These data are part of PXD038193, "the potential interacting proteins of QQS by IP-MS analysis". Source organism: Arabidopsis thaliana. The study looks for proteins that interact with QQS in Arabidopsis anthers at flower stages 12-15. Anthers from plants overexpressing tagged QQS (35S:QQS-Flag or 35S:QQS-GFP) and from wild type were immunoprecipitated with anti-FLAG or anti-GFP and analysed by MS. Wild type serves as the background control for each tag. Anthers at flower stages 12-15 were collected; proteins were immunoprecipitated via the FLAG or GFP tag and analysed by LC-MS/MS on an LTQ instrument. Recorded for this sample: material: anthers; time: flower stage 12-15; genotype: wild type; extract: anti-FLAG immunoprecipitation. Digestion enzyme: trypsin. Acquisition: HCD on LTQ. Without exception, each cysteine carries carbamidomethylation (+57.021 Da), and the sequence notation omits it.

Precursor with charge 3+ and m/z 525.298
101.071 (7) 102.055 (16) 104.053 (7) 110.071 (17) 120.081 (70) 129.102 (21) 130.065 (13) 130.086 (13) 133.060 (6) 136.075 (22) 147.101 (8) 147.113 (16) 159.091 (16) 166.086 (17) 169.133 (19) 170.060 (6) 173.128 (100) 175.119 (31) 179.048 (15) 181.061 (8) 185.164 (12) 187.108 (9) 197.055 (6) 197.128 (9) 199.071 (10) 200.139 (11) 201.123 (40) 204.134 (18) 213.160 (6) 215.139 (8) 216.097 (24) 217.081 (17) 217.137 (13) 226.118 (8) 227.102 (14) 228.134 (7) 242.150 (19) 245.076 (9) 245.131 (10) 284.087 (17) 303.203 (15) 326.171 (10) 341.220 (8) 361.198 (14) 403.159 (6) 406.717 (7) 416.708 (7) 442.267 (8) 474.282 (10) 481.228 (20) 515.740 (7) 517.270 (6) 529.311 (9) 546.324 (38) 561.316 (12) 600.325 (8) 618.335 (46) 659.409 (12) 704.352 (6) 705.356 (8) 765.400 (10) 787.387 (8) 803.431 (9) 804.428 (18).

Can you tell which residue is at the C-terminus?
Lysine, i.e. K.

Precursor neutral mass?
Using (m/z − 1.00728) × 3, the mass is 1572.872 Da.

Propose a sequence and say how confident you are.
TVIQVTGSEIGSVVGK, probability 99%

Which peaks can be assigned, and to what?
173.13 a2+; 201.12 b2+; 546.32 y6+; 129.10 y1-H2O+; 204.13 y2+; 147.11 y1+; 102.06 imm E; 303.20 y3+; 130.09 y1-NH3+; 659.41 y7+; 187.11 y2-NH3+; 442.27 b4+; 341.22 internal VIQ; 101.07 imm Q